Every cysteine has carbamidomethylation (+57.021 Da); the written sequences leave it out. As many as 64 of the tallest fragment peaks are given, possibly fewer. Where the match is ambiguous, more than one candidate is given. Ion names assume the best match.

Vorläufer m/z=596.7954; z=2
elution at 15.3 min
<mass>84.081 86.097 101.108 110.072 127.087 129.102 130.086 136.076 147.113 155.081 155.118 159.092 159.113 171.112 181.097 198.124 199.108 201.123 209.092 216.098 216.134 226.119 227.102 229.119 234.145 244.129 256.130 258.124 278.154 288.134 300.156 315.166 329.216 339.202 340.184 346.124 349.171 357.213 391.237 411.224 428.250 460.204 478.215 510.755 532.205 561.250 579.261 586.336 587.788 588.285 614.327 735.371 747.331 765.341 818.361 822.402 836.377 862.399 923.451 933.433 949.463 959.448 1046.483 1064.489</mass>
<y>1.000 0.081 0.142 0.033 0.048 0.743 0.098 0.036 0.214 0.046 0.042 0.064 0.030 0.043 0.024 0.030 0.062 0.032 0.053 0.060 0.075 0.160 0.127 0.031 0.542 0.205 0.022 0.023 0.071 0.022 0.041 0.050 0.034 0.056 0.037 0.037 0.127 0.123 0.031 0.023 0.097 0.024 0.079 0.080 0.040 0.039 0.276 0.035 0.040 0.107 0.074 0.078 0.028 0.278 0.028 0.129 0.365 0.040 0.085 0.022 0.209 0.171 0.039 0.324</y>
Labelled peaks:
147.113: y(1) +K
234.145: y(2) +S
349.171: y(3) +D
478.215: y(4) +E
579.261: y(5) +T
765.341: y(6) +W
836.377: y(7) +A
949.463: y(8) +I
1064.489: y(9) +D
244.129: b(2) +KD
357.213: b(3) +I
428.250: b(4) +A
614.327: b(5) +W
959.448: b(8) +TED
1046.483: b(9) +S
129.102: y(1)-H2O
130.086: y(1)-NH3
460.204: y(4)-H2O
561.250: y(5)-H2O
747.331: y(6)-H2O
818.361: y(7)-H2O
226.119: b(2)-H2O
227.102: b(2)-NH3
339.202: b(3)-H2O
340.184: b(3)-NH3
411.224: b(4)-NH3
101.108: a(1)
216.134: a(2)
329.216: a(3)
586.336: a(5)
587.788: p-H2O++
588.285: p-NH3++
201.123: internal-DI-CO
229.119: internal-DI
258.124: internal-AW
288.134: internal-WT
300.156: internal-DIA
346.124: internal-TED
532.205: internal-WTED
84.081: K-NH3 immonium
86.097: L/I immonium
159.092: W immonium
What it could be:
- KDIAWTEDSK, probability 0.99
Chemical formula: C52H81N13O19
Source protein: WD repeat-containing protein 1 (WDR1, O75083)
Protein positions: 106-115
Taxon: Homo sapiens
Measured neutral mass: 1191.576 Da

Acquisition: The specimen is from Homo sapiens. Experimental condition: run type: fraction series; strain: Hep3B; material: cells; health: hepatocellular carcinoma; method: Q Exactive, data-dependent LC-MS/MS; fraction: fraction 18. Fragmentation = HCD.